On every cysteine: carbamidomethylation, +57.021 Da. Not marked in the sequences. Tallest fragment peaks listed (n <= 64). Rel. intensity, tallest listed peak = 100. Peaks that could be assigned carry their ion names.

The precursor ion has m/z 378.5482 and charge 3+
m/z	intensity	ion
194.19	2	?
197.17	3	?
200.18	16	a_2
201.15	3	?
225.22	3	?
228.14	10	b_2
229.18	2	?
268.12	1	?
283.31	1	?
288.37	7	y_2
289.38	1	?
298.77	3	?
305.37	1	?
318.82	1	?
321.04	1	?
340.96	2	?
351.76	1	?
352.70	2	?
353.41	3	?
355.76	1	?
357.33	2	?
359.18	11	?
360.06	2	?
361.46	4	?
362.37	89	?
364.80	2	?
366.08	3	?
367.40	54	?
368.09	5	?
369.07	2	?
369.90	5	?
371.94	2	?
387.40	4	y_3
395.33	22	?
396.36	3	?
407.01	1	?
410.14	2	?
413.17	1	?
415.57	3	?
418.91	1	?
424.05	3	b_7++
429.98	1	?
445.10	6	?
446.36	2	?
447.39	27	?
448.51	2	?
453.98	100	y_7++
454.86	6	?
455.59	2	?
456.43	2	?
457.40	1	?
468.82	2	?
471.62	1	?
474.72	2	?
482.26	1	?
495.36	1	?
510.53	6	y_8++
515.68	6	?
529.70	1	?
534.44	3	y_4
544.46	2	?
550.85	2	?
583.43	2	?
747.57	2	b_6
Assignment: NIDKEFVIR (confident)
Molecular formula: C51H84N14O15
Precursor mass error: -1.1 ppm
Intensity explained: 32%
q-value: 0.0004
Residues the ladder does not order: D3-E5, I8-R9

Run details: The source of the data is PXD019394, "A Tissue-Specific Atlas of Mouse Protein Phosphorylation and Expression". Sample species: Mus musculus. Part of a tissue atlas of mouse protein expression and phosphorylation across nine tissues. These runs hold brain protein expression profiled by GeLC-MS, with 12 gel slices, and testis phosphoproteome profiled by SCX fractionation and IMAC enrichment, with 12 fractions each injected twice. Sample details: run type: fraction series; material: brain; extract: whole proteome, in-gel tryptic digest; fraction: 4. Digestion: trypsin. Spectra from LTQ Orbitrap, fragmentation method CID. Expect fragment mass errors of up to 0.5 m/z.